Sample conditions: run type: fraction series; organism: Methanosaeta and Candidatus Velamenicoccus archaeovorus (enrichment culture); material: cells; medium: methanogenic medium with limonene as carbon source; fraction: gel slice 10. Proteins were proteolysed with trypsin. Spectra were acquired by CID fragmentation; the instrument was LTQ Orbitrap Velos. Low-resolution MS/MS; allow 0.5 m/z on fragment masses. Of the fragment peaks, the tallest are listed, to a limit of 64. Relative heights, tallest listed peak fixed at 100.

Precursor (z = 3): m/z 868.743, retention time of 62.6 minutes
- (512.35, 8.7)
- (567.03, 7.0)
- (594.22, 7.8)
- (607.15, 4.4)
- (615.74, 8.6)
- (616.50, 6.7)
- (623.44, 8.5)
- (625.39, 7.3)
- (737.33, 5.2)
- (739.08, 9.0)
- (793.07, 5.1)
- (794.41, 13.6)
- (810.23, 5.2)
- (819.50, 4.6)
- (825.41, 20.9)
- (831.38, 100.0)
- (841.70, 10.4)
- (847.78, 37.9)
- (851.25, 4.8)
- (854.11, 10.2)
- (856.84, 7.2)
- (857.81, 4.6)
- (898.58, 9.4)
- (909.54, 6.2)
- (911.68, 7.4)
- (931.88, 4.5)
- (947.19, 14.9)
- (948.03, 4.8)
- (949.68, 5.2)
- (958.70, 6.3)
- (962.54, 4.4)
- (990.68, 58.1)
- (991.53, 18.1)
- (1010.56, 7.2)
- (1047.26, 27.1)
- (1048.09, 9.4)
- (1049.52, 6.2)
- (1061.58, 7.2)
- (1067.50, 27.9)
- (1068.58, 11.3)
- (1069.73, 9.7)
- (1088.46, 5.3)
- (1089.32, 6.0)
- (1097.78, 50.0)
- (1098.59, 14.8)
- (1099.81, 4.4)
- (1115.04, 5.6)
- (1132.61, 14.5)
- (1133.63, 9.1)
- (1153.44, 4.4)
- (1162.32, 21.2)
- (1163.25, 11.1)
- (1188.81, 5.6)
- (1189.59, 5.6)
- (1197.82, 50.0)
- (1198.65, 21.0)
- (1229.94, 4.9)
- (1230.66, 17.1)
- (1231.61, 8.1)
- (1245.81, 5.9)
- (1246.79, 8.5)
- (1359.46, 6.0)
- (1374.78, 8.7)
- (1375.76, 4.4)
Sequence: LPAETISADYALEYGTDSLYM(+15.99)HK (confidence 99%)
Calculated mass: 2603.2101 Da; Cleavages seen: 19 of 22; Order not fixed by the main ion series: Y20-K23
Identified fragments: b5 512.35, b11++ 567.03, y4 594.22, y10++ 615.74, b12++ 623.44, b6 625.39, y6 794.41, y22+++ 831.38, y14++ 854.11, b9 898.58, y7 909.54, y15++ 911.68, y16++ 947.19, b18++ 949.68, y17++ 990.68, y8 1010.56, y18++ 1047.26, y9-H2O 1049.52, b10 1061.58, y9 1067.50, y9 M+1 1068.58, y19++ 1097.78, b11 1132.61, b11 M+1 1133.63, y20++ 1162.32, y21++ 1197.82, y10 1230.66, y10 M+1 1231.61, b12 1245.81, b13 1374.78, b13 M+1 1375.76